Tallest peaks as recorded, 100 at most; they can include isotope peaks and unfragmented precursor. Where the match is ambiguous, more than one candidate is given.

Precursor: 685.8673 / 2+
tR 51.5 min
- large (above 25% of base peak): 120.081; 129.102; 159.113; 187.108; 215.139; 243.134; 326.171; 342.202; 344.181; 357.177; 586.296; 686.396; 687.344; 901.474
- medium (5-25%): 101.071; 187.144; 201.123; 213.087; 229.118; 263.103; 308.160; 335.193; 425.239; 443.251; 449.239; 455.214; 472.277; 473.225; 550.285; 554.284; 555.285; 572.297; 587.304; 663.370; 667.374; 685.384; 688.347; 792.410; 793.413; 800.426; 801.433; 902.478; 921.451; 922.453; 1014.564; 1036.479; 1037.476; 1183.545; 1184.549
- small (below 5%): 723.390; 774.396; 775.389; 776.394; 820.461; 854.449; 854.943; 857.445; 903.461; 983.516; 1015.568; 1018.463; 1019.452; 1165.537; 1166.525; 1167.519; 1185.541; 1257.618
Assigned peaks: y6 = 586.296; y8 = 800.426; y9 = 901.474; y10 = 1014.564; b2 = 229.118; b3 = 357.177; b5-17 = 554.284; b6-17 = 667.374; a2 = 201.123; imm. Q = 101.071; b5-17 M+1 = 555.285; y6 M+1 = 587.304; y8 M+1 = 801.433; y9 M+1 = 902.478; y10 M+1 = 1015.568
Sequence: LDQLTITPEAGGR (99%)
Precursor mass error: -0.1 ppm | Explained intensity: 22% | Bonds covered: 5 of 12 | Protein match: G2 and S phase-expressed protein 1 (Gtse1, Q8R080) | Organism: Mus musculus | Precursor neutral mass: 1369.720 Da | Stretches of unproven order: L1-D2, I6-T7, P8-R13
Probably mixed in: SVFDEELTNTSK, 2+, precursor 685.33. Ions: b2 = 187.108; y3 = 335.193; y4 = 449.239; y5 = 550.285; y6 = 663.370; y7 = 792.410; y8 = 921.451; y9 = 1036.479; y10 = 1183.545

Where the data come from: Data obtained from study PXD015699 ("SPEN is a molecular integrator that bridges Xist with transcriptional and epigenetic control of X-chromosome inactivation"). Taxonomy: Mus musculus. Experimental condition: material: nuclear extract; extract: GFP-trap immunoprecipitate. Cleavage enzyme: trypsin. Instrument = Q Exactive HF-X; fragmentation = HCD.